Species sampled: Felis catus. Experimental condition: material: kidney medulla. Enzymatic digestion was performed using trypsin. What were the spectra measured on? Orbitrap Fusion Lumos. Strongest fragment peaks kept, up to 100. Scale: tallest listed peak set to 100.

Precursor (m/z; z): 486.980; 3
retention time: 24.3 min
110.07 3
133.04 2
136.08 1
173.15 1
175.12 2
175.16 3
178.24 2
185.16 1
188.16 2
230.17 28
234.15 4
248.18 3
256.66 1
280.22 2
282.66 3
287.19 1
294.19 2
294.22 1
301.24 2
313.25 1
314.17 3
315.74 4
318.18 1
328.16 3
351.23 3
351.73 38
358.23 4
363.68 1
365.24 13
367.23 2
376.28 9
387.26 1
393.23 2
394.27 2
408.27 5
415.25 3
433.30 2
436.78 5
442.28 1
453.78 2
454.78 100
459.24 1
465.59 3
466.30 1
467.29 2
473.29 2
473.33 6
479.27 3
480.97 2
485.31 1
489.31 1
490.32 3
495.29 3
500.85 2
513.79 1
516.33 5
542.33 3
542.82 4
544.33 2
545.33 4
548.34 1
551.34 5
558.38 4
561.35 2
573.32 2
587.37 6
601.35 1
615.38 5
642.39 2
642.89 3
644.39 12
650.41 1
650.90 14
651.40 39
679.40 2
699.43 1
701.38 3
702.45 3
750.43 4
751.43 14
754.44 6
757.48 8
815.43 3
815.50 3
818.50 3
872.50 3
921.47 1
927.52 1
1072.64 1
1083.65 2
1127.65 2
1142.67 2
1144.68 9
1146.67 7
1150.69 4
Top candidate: [TMT6plex]-K[TMT6plex]DIGPNK[TMT6plex] 0.99
PTMs: a TMT 6/10/11-plex tag on the N-terminus, a TMT 6/10/11-plex tag on K1 and a TMT 6/10/11-plex tag on K7
Backbone bonds with an ion: 6 of 6
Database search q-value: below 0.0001
Protein: Heat shock protein family A (Hsp70) member 2 (HSPA2, A0ABI8A679)
Location: 254-260
Organism: Felis catus
Precursor neutral mass: 1457.918 Da
Identified fragments: 376.28 y1, 490.32 y2, 587.37 y3, 294.19 y3^2+, 644.39 y4, 757.48 y5, 872.50 y6, 294.22 b1^2+, 702.45 b2, 351.73 b2^2+, 408.27 b3^2+, 436.78 b4^2+, 485.31 b5^2+, 1083.65 b6, 542.33 b6^2+, 473.29 y2-NH3, 480.97 p-H2O^3+, 230.17 intact tag